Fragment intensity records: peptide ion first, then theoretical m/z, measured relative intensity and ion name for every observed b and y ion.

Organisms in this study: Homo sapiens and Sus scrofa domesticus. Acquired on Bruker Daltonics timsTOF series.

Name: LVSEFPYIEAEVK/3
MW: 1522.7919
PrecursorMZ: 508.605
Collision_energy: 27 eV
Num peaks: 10
246.181 82 y2
429.234 100 b4
446.261 69 y4
575.304 55 y5
576.303 72 b5
673.356 51 b6
688.388 49 y6
851.451 62 y7
948.504 61 y8
949.503 39 b8

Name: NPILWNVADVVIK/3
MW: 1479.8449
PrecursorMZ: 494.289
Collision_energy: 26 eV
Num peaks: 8
359.265 84 y3
458.334 28 y4
573.361 52 y5
624.350 70 b5
644.398 100 y6
738.393 35 b6
743.466 19 y7
837.462 39 b7

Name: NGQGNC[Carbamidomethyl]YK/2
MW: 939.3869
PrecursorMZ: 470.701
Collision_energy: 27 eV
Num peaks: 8
300.130 80 b3
310.176 80 y2
470.207 87 y3
584.250 51 y4
631.225 77 b6
641.271 100 y5
769.330 76 y6
826.351 23 y7

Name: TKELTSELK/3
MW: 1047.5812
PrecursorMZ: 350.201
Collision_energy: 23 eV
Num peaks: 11
230.150 21 b2
260.197 29 y2
287.166 31 b5 2+
359.193 23 b3
389.239 43 y3
395.203 4 b7 2+
472.277 33 b4
474.274 16 y8 2+
476.271 100 y4
577.319 43 y5
819.446 42 y7

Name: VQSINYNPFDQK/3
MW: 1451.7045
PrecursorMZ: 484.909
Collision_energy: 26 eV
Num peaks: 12
228.134 20 b2
315.166 15 b3
317.663 31 y5 2+
390.198 31 y3
428.250 31 b4
537.267 20 y4
542.293 20 b5
634.320 100 y5
705.357 3 b6
748.362 29 y6
911.426 17 y7
1025.469 21 y8

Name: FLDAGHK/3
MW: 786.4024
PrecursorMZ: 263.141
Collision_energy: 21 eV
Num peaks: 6
284.172 52 y2
321.156 7 b6 2+
341.193 51 y3
412.230 53 y4
504.245 14 b5
527.257 100 y5